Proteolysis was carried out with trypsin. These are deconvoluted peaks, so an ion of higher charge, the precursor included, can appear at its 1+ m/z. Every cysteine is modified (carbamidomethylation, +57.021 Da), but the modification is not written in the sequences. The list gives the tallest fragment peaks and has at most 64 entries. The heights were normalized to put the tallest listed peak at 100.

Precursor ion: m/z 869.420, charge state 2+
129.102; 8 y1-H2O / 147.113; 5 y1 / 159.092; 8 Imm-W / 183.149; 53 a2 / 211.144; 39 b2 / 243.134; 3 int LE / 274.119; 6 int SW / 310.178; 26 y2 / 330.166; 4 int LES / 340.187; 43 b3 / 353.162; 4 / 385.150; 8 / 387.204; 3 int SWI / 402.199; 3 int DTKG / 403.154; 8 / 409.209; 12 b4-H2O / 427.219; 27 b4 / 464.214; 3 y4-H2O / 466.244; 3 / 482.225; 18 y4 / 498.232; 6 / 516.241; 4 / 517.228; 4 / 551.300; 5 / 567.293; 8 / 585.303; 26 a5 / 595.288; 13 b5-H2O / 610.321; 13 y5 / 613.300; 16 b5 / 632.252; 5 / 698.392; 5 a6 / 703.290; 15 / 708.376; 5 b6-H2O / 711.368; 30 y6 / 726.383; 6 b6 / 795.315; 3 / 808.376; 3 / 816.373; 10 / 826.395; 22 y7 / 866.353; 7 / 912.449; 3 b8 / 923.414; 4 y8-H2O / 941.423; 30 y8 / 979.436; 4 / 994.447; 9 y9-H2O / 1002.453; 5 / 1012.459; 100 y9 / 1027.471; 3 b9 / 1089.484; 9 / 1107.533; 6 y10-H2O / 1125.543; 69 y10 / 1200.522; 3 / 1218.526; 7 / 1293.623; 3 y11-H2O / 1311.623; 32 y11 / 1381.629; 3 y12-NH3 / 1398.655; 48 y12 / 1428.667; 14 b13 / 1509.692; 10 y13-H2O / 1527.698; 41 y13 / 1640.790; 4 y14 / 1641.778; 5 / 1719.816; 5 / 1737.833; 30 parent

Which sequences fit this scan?
PLESWIADDTKGDYK
P(correct): 99%
Could also be: none in contention